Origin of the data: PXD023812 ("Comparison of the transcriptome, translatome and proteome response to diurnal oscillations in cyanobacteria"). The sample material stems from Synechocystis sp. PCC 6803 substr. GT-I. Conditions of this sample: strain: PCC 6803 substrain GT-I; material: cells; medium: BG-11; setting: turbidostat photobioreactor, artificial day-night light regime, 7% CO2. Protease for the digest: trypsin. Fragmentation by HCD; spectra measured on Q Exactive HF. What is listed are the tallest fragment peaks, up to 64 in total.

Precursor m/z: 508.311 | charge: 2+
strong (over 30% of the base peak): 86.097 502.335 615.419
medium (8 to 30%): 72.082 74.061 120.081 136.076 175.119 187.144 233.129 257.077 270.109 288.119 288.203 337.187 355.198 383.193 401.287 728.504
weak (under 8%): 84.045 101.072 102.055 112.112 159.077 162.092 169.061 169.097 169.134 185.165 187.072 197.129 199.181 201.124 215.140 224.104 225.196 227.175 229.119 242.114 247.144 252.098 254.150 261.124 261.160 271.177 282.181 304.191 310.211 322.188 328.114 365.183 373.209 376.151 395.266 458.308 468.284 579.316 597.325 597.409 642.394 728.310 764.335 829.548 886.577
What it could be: {"EGTLLTILR": 0.99}
Modifications: none; Calculated mass: 1014.6073 Da; Share of listed intensity explained: 67%; Cleavages seen: 8 of 8; Protein match: Uncharacterized WD repeat-containing protein sll0163 (sll0163, Q55563); Precursor neutral mass: 1014.607 Da; Residues whose order the peaks leave open: none
Fragment ions: 74.06 is imm T, 84.05 is imm E-H2O, 86.10 is imm L/I, 102.06 is a1, 159.08 is a2, 169.06 is b2-H2O, 175.12 is y1, 187.07 is b2, 187.14 is int TL-CO, 197.13 is int TL-H2O, 199.18 is int LL-CO, 215.14 is int TL, 227.18 is int LL, 270.11 is b3-H2O, 271.18 is y2-NH3, 288.12 is b3, 288.20 is y2, 383.19 is b4-H2O, 401.29 is y3, 502.34 is y4, 597.33 is b6-H2O, 597.41 is y5-H2O, 615.42 is y5, 728.50 is y6, 829.55 is y7, 886.58 is y8